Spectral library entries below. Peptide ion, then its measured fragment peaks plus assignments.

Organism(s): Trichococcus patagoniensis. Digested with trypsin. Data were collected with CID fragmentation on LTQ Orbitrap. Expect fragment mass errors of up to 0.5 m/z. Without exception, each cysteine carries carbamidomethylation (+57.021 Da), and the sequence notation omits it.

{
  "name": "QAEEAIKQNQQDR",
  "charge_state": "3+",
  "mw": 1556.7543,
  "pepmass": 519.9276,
  "mz": [175.19, 182.14, 239.27, 241.04, 241.66, 257.18, 259.16, 310.62, 325.83, 328.91, 330.02, 343.28, 369.79, 371.95, 377.35, 385.92, 389.98, 394.66, 404.41, 418.34, 426.17, 431.82, 440.43, 441.13, 447.41, 449.27, 450.24, 458.80, 467.90, 473.84, 478.53, 485.31, 490.00, 491.63, 492.44, 493.91, 496.26, 497.65, 498.50, 499.39, 500.30, 501.31, 502.14, 502.75, 505.11, 506.02, 506.68, 507.89, 508.56, 509.38, 510.26, 511.18, 512.71, 513.98, 542.19, 550.83, 561.92, 564.39, 565.12, 570.31, 572.07, 573.79, 575.02, 590.54, 596.15, 600.95, 606.66, 610.29, 615.31, 623.39, 624.46, 625.79, 634.64, 635.33, 639.71, 642.35, 660.25, 665.45, 670.64, 674.92, 679.83, 683.26, 683.90, 686.22, 692.15, 692.97, 696.47, 701.57, 720.73, 722.00, 727.01, 728.05, 729.43, 752.33, 770.84, 788.46, 800.29, 854.99, 859.57, 862.45],
  "intensity": [11, 12, 6, 5, 8, 10, 5, 6, 5, 5, 5, 5, 7, 9, 9, 10, 6, 20, 14, 8, 5, 6, 20, 9, 6, 11, 7, 97, 9, 7, 15, 14, 21, 15, 9, 9, 19, 23, 20, 6, 8, 7, 21, 20, 30, 6, 27, 84, 47, 18, 7, 20, 6, 63, 11, 52, 24, 5, 6, 10, 31, 12, 16, 8, 31, 9, 9, 5, 45, 18, 70, 7, 11, 12, 6, 5, 20, 5, 12, 8, 100, 33, 5, 8, 14, 5, 5, 9, 6, 6, 5, 10, 5, 31, 29, 54, 6, 6, 5, 8],
  "ion": ["y1+", "b2-H2O+", "", "", "", "", "", "", "", "", "", "", "", "", "", "b7++ or y6-H2O++", "", "y6++", "", "y3+", "", "", "", "", "", "", "", "y7++", "", "", "", "", "", "", "", "", "", "", "", "", "", "", "", "", "", "", "", "", "", "", "", "", "", "precursor-H2O+++", "", "y9++", "", "", "", "", "", "", "", "", "", "", "", "", "y10++", "", "", "", "", "", "", "", "y5+", "", "", "", "y11++", "", "", "", "", "", "", "", "", "", "", "", "", "", "", "y6+", "", "", "", ""]
}
ID confidence: 99%